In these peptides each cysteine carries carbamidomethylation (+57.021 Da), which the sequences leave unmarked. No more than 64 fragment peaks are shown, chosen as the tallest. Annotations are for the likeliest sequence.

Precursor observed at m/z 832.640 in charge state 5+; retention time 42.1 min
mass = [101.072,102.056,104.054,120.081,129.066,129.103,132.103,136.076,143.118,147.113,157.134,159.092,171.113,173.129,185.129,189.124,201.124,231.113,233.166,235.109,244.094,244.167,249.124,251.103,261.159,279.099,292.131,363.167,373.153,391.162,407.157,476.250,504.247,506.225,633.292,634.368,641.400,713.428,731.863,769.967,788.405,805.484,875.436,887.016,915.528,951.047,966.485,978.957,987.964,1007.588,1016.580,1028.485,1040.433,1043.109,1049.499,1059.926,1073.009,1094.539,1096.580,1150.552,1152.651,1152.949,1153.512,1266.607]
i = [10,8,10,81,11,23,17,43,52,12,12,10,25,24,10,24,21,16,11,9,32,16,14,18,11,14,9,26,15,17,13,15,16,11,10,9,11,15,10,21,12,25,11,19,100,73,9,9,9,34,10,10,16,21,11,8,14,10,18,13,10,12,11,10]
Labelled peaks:
147.113 → y1 +K
261.159 → y2 +N
244.167 → y4²⁺ +LL
641.400 → y6 +GP
713.428 → y13²⁺
769.967 → y14²⁺ +L
805.484 → y15²⁺ +A
887.016 → y16²⁺ +Y
915.528 → y17²⁺ +G
951.047 → y18²⁺ +A
634.368 → y18³⁺
1007.588 → y19²⁺ +I
1043.109 → y20²⁺ +A
1059.926 → y29³⁺
129.066 → b2 +AG
244.094 → b3 +D
391.162 → b4 +F
504.247 → b5 +L
633.292 → b6 +E
987.964 → b17²⁺
1073.009 → b19²⁺ +VA
129.103 → y1-H2O
373.153 → b4-H2O
978.957 → b17-H2O²⁺
1028.485 → b18-H2O²⁺
1266.607 → b23-NH3²⁺
101.072 → a2
363.167 → a4
476.250 → a5
143.118 → internal VA-CO
157.134 → internal AI-CO
171.113 → internal VA
173.129 → internal TV-CO
185.129 → internal AI
201.124 → internal TV
235.109 → internal YA
251.103 → internal SY
292.131 → internal AGY
102.056 → immonium E
104.054 → immonium M
120.081 → immonium F
136.076 → immonium Y
Peptide: AGDFLEANYMNLQRSYTVAIAGYALAQMGRLKGPLLNK at M+1, 0.75; alternatively AGDFLEAN(deam)YMNLQRSYTVAIAGYALAQMGRLKGPLLNK, 0.05; alternatively AGDFLEANYMN(deam)LQRSYTVAIAGYALAQMGRLKGPLLNK, 0.05
From protein: Complement C3 (C3, P01024)
Protein positions: 1172-1209
Protein's organism: Homo sapiens
Precursor neutral mass: 4158.164 Da (M+1 peak)

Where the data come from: Biological source: Homo sapiens. The sample: material: blood plasma; clinical group: obesity; extract: undepleted plasma digest. Digest: trypsin. Dissociation method: HCD.